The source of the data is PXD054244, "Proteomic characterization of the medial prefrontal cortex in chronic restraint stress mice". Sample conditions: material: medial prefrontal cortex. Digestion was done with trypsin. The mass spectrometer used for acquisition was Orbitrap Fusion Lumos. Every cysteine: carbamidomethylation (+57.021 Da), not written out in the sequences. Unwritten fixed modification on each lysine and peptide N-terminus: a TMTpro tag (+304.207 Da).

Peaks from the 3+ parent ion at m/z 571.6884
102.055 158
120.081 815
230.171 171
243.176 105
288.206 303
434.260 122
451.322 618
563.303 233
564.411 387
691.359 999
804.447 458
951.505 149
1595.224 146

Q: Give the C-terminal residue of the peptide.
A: Residue: lysine (K).

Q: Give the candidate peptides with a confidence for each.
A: EEQIFVVIK
Estimated confidence: 99%

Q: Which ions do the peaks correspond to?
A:
* 102.055 = imm(E)
* 120.081 = imm(F)
* 434.260 = b1
* 451.322 = y1
* 563.303 = b2
* 564.411 = y2
* 691.359 = b3
* 804.447 = b4
* 951.505 = b5

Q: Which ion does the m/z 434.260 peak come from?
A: The ion b1 gives the peak at m/z 434.260; it corresponds to the first residue (E), charge 1+.

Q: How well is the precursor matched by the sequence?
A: The computed m/z is 571.6863; the error is therefore +3.7 ppm.

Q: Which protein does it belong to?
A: Serine/threonine-protein kinase BRSK2 (Brsk2, Q69Z98), residues 532 to 540.

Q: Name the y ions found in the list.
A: y1 and y2.